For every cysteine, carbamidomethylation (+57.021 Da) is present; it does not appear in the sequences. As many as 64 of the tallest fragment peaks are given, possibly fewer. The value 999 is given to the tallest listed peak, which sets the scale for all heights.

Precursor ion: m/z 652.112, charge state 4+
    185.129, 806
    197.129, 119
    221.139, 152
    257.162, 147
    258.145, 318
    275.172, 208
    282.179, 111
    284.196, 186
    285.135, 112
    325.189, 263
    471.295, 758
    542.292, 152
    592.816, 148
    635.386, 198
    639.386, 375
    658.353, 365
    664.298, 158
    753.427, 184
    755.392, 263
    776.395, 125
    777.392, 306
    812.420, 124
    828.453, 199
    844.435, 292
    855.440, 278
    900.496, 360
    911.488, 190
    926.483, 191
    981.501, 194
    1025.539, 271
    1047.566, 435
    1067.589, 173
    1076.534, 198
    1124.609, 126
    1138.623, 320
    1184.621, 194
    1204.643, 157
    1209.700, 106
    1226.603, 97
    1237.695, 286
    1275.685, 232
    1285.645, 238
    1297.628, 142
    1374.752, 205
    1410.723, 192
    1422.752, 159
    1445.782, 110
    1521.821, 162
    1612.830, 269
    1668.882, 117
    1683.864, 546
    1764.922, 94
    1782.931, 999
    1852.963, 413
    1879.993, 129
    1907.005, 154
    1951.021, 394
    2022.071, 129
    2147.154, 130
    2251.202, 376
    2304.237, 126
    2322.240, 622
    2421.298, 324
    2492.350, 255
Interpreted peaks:
ion	m/z
y2+ +QK	275.172
y4+ +PV	471.295
y6+ +PA	639.386
y7+ +N	753.427
y8+ +F	900.496
y9+ +F	1047.566
y10+ +H	1184.621
y10++	592.816
y17+	1907.005
y20+ +TSR	2251.202
y21+ +A	2322.240
y22+ +V	2421.298
y23+ +A	2492.350
b2+ +LA	185.129
b3+ +V	284.196
b9+	911.488
b11+ +QV	1138.623
y2-H2O+	257.162
y2-NH3+	258.145
y21-H2O+	2304.237
PVQ internal	325.189
Proposed peptides: {"LAVATSRPDQVIGIHFFNPAPVQK": "confident, 99%"}
Modifications: none
Elemental formula: C120H189N33O32
Share of listed intensity explained: 42%
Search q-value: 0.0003
Species: Streptomyces rimosus
Order not shown by the fragments: T5-R7, P8-D9, Q10-V11, I12-I14, P19-A20, P21-V22, Q23-K24

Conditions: The sample was taken from Streptomyces rimosus subsp. rimosus. Recorded for this sample: material: cells. Enzyme: trypsin. The instrument used was Q Exactive HF. Note that fragments of known charge are reported as if singly charged.